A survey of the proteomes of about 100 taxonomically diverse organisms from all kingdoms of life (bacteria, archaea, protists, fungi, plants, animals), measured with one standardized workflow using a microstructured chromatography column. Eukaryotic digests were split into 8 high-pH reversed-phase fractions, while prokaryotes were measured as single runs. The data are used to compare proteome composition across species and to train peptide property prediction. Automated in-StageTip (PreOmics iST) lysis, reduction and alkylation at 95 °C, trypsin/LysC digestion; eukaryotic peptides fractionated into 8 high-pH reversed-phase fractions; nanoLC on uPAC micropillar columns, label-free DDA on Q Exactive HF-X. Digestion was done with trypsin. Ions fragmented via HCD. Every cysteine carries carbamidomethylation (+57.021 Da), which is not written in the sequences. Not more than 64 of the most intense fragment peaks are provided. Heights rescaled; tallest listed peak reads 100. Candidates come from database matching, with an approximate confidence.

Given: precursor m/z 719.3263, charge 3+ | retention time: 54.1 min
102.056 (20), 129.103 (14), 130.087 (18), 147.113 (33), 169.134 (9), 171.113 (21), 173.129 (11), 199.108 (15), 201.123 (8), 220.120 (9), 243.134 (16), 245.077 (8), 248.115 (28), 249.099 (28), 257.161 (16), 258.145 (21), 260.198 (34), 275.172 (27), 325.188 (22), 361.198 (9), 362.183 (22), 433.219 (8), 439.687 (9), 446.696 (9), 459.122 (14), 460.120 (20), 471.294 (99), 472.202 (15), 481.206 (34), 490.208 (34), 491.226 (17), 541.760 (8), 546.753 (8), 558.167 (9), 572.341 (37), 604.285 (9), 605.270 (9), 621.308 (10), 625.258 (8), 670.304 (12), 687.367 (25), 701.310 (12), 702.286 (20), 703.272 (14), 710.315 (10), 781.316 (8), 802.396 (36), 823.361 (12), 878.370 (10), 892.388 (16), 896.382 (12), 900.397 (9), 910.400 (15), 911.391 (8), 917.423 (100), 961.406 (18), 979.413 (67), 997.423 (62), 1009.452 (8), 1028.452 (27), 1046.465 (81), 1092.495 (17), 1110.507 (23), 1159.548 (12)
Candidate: TPPHTSSDSSLEDDDTPVQK
Estimated probability: 99%
Modifications: none; Theoretical neutral mass: 2154.9553 Da; Error: +0.8 ppm; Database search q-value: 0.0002; From protein: RNA-binding motif protein, X-linked 2 (RAB33A, A0A8V0YWW1); Position in protein: 164-183; Protein's organism: Gallus gallus; Observed mass: 2154.957 Da; Residues whose order the peaks leave open: T1-P2, P3-H4, T5-D8, P17-V18
What each peak is:
- y1 +K, 147.11
- y2 +Q, 275.17
- y4 +PV, 471.29
- y5 +T, 572.34
- y6 +D, 687.37
- y7 +D, 802.40
- y8 +D, 917.42
- y9 +E, 1046.47
- y10 +L, 1159.55
- b2 +TP, 199.11
- b4 +PH, 433.22
- b8, 823.36
- b10 +SS, 997.42
- b11 +L, 1110.51
- y1-H2O, 129.10
- y1-NH3, 130.09
- y2-H2O, 257.16
- y2-NH3, 258.15
- y8-NH3, 900.40
- y9-H2O, 1028.45
- b9-H2O, 892.39
- b9-H2O²⁺, 446.70
- b10-H2O, 979.41
- b10-H2O²⁺, 490.21
- b11-H2O, 1092.50
- b11-H2O²⁺, 546.75
- a2, 171.11
- int SL-CO, 173.13
- int SL, 201.12
- int LE, 243.13
- int ED, 245.08
- int PVQ, 325.19
- int PHTSSD, 625.26
- imm E, 102.06